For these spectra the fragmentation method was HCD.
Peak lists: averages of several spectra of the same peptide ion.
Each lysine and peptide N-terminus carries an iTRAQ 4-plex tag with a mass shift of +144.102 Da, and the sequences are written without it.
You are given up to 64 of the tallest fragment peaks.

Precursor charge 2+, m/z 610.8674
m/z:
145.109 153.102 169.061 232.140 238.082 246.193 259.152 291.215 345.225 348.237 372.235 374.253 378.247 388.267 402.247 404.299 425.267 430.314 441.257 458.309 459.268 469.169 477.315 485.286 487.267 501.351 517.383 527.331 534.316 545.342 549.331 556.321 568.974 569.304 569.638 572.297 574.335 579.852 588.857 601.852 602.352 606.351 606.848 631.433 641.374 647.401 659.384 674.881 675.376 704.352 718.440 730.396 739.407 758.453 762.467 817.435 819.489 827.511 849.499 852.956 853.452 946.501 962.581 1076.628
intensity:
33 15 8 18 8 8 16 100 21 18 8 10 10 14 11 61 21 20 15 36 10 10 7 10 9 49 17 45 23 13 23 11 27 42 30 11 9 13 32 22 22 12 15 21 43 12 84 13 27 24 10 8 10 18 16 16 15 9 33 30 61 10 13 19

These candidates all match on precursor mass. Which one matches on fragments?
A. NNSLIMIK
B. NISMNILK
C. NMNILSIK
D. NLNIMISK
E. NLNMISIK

Final answer: B, NISMNILK.

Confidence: 0.99
Explained peaks: y1 291.215, y2 404.299, cleaved tag 145.109, y6 849.499, b5 704.352, parent-NH3 2+ 602.352, y3 517.383, y5 762.467, b6 817.435, b1 259.152, b3-H2O 441.257, y7 962.581, b4-H2O 572.297, b3 459.268, b2 372.235